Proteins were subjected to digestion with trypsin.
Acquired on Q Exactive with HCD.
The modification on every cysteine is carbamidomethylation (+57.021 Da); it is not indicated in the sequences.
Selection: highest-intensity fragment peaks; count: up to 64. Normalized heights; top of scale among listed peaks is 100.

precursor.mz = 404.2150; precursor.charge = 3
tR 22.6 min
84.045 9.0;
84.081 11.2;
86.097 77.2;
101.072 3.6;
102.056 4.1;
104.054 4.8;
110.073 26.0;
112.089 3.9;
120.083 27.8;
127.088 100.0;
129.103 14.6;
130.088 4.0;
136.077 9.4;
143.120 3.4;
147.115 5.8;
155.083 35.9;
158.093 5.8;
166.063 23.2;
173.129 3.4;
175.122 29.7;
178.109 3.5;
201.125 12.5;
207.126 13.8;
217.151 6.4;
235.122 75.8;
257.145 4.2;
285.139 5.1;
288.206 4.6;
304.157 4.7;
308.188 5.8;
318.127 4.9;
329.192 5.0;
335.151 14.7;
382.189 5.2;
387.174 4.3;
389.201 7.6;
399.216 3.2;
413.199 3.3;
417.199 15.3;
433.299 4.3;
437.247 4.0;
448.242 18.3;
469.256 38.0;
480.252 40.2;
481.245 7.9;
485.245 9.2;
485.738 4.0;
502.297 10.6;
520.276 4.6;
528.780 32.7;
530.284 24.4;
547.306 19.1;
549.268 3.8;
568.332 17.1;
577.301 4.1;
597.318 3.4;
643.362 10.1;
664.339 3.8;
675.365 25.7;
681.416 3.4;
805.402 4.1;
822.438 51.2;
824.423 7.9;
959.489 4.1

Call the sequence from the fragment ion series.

A precursor at m/z 404.2150 with charge 3+ means a neutral mass of 1209.623 Da.

y ladder (C-terminus first), start = water + proton (19.018):
y1 175.122: +156.104 = R
y2 335.151: +160.029 = C(+57.02)
y3 448.242: +113.091 = L/I
y4 547.306: +99.064 = V
y5 675.365: +128.059 = Q
y6 822.438: +147.073 = F
y7 959.489: +137.051 = H
Taking the last y ion from MH+ leaves 251.14 = a stretch that the mass alone does not identify

b series, N-terminal residue first, counted from a proton (1.007):
b2 155.083: +154.076 = a gap consistent with G + P
b4 389.201: +234.118 = a gap consistent with A + Y, or F + S, or H + P
b6 664.339: +275.138 = a gap consistent with F + Q, or K + M(+15.99)

The complement of y 959.489 lies 97.07 from b 155.083: P

These steps get as far as (154.076 Da)PHFQVLCR, leaving the gaps open. Leu and Ile weigh the same, so both are written L.

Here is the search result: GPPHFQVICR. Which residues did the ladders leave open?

GP weighs 154.074, for the gap of 154.076.
Calculated mass 1209.608 Da; observed 1209.623 Da.

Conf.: confident, 99%
Marked peaks:
84.05,imm(Q-NH3)
86.10,imm(L/I)
101.07,imm(Q)
110.07,imm(H)
112.09,imm(R-NH3)
120.08,imm(F)
127.09,a2
155.08,b2
158.09,y1-NH3
175.12,y1
207.13,internal PH-CO
235.12,internal PH
257.15,internal HF-CO
285.14,internal HF
318.13,y2-NH3
335.15,y2
382.19,internal PHF
389.20,b4
413.20,internal HFQ
448.24,y3
480.25,y7²⁺
520.28,y8-NH3²⁺
528.78,y8²⁺
530.28,y4-NH3
547.31,y4
577.30,y9²⁺
664.34,b6
675.37,y5
805.40,y6-NH3
822.44,y6
959.49,y7